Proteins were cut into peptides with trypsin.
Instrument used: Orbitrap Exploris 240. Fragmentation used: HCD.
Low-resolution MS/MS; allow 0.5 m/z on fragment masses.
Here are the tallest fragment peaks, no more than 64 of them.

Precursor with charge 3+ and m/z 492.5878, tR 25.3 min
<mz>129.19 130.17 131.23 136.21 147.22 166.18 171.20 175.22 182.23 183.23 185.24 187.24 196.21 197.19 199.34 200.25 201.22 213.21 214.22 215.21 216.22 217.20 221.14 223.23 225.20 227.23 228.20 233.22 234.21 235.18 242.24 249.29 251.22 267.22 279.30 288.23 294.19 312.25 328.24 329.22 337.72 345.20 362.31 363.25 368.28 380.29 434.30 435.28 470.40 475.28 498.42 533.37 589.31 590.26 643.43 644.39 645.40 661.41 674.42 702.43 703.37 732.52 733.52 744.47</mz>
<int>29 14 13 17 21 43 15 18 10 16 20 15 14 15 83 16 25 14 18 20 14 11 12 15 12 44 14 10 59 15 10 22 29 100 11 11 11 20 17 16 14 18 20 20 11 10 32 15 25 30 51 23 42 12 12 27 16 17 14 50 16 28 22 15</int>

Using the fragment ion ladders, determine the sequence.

The precursor ion (m/z 492.5878, charge 3+) has a neutral mass of 1474.742 Da.

The y-ion series, read from the C-terminus, with a start of 19.018 (water plus a proton):
y1 147.22: +128.20 = K/Q
y2 234.21: +86.99 = S
y3 363.25: +129.04 = E
y4 434.30: +71.05 = A
y5 533.37: +99.07 = V
y6 661.41: +128.04 = K/Q
Gap from the last y ion to MH+: 814.34 = unidentified residues

Beginning at a proton (1.007), read the b ions from the N-terminus:
b2 175.22: +174.21 = a gap consistent with A + C, or S + S
b3 312.25: +137.03 = H
b4 475.28: +163.03 = Y
b5 589.31: +114.03 = N
b6 702.43: +113.12 = L/I

Between the cleavages of b 702.43 and y 661.41, by the precursor mass: 112.92 = L/I

What the steps support is [174.21]HYNLL(K/Q)VAES(K/Q); they leave the rest open. L is written for L/I.

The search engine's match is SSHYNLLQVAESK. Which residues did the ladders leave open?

SS weighs 174.064, for the gap of 174.21.
Whole peptide: calculated 1474.742 Da, measured 1474.742.

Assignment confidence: firm, 99%
Fragment matches:
- 129.19: y1-H2O
- 136.21: imm. Y
- 147.22: y1
- 175.22: b2
- 234.21: y2
- 267.22: y5²⁺
- 294.19: b3-H2O
- 312.25: b3
- 345.20: y3-H2O
- 363.25: y3
- 434.30: y4
- 475.28: b4
- 533.37: y5
- 589.31: b5
- 590.26: b5 M+1
- 661.41: y6
- 702.43: b6
- 703.37: b6 M+1